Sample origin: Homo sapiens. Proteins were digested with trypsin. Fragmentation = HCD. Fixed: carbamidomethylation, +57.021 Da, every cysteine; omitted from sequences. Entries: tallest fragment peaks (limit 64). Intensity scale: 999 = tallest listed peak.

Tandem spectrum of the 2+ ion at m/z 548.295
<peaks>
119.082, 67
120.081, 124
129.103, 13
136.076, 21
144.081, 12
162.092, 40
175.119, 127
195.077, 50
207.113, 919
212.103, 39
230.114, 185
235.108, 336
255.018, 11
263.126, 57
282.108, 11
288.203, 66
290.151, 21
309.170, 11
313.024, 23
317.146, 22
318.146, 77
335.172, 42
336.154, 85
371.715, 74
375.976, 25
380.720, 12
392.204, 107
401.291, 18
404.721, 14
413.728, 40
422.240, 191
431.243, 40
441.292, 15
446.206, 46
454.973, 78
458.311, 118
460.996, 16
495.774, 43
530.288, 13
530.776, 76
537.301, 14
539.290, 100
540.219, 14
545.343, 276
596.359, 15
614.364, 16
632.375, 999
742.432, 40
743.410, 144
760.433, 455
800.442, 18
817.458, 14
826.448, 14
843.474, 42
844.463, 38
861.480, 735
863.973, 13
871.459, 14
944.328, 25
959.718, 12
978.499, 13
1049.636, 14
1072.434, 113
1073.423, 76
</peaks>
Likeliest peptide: SFTQSSGLIR
Match probability: 0.99
Molecular formula: C47H78N14O16 | Monoisotopic mass: 1094.5720 Da | Backbone bonds with an ion: 8 of 9 | Source protein: Zinc finger and SCAN domain-containing protein 9 (ZSCAN9, O15535) | Organism: Homo sapiens | Residues whose order the peaks leave open: S1-F2
Matched peaks:
632.375 → y6
207.113 → a2
861.480 → y8
760.433 → y7
235.108 → b2
545.343 → y5
422.240 → y8-H2O++
230.114 → int. TQ
743.410 → y7-NH3
175.119 → y1
120.081 → imm. F
458.311 → y4
539.290 → p-H2O++
336.154 → b3
318.146 → b3-H2O
371.715 → y7-H2O++
288.203 → y2
446.206 → b4-H2O
495.774 → y9-H2O++
843.474 → y8-H2O
431.243 → y8++
212.103 → int. TQ-H2O
317.146 → int. TQS
401.291 → y3
614.364 → y6-H2O
380.720 → y7++